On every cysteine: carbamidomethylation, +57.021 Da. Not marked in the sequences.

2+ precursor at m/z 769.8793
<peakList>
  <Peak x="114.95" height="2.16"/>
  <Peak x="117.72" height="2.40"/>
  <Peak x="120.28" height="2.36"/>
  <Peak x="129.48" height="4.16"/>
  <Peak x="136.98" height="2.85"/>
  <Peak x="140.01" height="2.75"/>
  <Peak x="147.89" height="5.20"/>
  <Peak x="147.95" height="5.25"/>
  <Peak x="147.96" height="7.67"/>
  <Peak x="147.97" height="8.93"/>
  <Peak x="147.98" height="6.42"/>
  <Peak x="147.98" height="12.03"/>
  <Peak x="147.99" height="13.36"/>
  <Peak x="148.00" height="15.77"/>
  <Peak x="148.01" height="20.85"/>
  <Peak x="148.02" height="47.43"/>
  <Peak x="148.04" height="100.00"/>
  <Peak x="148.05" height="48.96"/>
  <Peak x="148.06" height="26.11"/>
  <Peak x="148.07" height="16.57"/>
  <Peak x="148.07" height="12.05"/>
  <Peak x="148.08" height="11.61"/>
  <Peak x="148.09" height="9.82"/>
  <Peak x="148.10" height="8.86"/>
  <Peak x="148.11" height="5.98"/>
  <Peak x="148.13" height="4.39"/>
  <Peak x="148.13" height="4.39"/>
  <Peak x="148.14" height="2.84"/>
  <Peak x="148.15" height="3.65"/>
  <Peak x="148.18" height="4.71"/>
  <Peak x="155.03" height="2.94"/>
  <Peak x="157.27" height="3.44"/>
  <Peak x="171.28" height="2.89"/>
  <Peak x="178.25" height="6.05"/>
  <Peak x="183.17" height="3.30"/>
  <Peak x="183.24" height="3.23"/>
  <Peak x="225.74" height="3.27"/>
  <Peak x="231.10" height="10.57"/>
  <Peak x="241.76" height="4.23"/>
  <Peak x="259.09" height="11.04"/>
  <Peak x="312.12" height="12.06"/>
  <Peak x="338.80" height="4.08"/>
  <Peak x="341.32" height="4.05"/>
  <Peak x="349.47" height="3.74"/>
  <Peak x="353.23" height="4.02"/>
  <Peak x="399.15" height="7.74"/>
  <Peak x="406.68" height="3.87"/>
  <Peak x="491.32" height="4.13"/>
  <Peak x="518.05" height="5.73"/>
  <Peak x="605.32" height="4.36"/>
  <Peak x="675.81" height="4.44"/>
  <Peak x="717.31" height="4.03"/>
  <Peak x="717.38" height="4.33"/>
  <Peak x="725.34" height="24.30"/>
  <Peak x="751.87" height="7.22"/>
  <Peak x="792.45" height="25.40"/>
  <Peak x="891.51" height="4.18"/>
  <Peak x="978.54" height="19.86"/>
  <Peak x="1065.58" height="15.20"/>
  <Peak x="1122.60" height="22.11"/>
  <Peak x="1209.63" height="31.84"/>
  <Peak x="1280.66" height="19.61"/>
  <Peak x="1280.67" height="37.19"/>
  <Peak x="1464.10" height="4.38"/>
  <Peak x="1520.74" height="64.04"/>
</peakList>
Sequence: EEASGSSVTAEEAK(+8.01)K(+8.01), 0.99
Chemical formula: C49[13C]12H103N13[15N]4O28; Monoisotopic mass: 1537.7442 Da; Explained intensity: 25%; Cleavages seen: 8 of 14; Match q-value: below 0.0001; Protein: X-ray repair cross-complementing protein 5 (XRCC5, P13010); Residues: 689-703
Identified fragments: y(13) 1280.67 | y(12) 1209.63 | y(7) 792.45 | y(11) 1122.60 | y(9) 978.54 | y(10) 1065.58 | b(3)-H2O 312.12 | b(2) 259.09 | a(2) 231.10 | b(4)-H2O 399.15 | y(12)(2+) 605.32 | y(8) 891.51 | y(4) 491.32

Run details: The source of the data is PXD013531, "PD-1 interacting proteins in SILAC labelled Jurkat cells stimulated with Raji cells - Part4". Species: Homo sapiens. Conditions of this sample: strain: Jurkat T cells with heavy-labelled Raji B cells; material: PD-1-OST affinity-purified complexes from cell lysate; extract: Strep-Tactin affinity purification. Digestion: trypsin. Run on Orbitrap Fusion Lumos. Where isotope peaks gave a fragment's charge, it was converted to its singly charged m/z.